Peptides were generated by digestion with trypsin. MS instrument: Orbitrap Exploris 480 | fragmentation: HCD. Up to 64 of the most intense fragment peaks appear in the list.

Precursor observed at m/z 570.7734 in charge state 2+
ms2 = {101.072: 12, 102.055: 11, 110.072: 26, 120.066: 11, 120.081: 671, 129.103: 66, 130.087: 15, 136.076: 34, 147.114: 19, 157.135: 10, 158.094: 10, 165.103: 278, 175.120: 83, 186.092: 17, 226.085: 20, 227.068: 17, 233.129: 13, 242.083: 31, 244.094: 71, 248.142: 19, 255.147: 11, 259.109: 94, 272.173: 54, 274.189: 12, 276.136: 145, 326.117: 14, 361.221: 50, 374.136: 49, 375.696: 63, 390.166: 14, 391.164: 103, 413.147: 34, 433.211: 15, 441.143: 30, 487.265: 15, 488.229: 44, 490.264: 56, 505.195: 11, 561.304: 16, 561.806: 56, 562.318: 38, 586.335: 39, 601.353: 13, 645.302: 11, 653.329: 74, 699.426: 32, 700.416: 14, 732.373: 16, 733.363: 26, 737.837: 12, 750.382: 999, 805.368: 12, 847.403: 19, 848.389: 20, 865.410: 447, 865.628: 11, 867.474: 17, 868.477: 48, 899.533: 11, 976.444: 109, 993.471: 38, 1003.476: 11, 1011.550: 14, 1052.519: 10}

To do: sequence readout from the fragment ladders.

Neutral precursor mass: 1139.532 Da, from m/z 570.7734 at charge 2+.

y ions, from the C-terminus, starting at water plus a proton (19.018):
y1 175.120: +156.102 = R
y2 274.189: +99.069 = V
y3 361.221: +87.032 = S
y4 490.264: +129.043 = E
y5 653.329: +163.065 = Y
y6 750.382: +97.053 = P
y7 865.410: +115.028 = D
y8 993.471: +128.061 = Q
What remains between the final y ion and the whole peptide (MH+)? 147.07 = F

The b-ion series, read from the N-terminus, with a start of 1.007 (one proton):
b2 276.136: +275.129 = tentatively F + Q, or K + M(+15.99), order unknown
b3 391.164: +115.028 = D

The peptide in the match is FQDPYESVR, at 1139.525 Da by calculation.

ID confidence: very high
Assignments:
  175.120 y1+
  274.189 y2+
  361.221 y3+
  490.264 y4+
  653.329 y5+
  750.382 y6+
  375.696 y6++
  865.410 y7+
  433.211 y7++
  993.471 y8+
  276.136 b2+
  391.164 b3+
  158.094 y1-NH3+
  732.373 y6-H2O+
  847.403 y7-H2O+
  848.389 y7-NH3+
  976.444 y8-NH3+
  488.229 y8-H2O++
  259.109 b2-NH3+
  374.136 b3-NH3+
  248.142 a2+
  244.094 QD internal
  390.166 PYE internal
  505.195 DPYE internal
  101.072 imm. Q
  102.055 imm. E
  120.081 imm. F
  136.076 imm. Y